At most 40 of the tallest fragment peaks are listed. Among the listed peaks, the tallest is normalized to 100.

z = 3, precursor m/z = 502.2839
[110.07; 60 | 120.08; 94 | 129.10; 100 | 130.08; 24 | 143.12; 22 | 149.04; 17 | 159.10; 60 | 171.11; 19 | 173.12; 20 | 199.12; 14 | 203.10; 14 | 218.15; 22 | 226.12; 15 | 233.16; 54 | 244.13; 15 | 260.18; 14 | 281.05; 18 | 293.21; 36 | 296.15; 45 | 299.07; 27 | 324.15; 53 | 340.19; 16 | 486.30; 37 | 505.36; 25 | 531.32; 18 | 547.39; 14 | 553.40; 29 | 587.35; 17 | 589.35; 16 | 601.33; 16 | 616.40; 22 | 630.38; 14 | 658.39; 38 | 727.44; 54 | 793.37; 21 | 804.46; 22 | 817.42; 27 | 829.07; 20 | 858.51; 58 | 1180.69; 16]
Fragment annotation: y4 486.30, y5 587.35, y6 658.39, y8 858.51, y1-H2O 129.10, a2 233.16, immonium F 120.08
Top hit: FIESGISIATPNKK [90%]
Theoretical neutral mass: 1503.8297 Da
Precursor mass error: +0.1 ppm
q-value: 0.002
Neutral mass: 1503.830 Da
Likely also present: HWPLDKPVIAEAK, 3+, precursor 501.95. Ions: y2 218.15, b2 324.15, y5 531.32, y6 630.38, y7 727.44, y11 1180.69

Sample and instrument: Digestion: trypsin.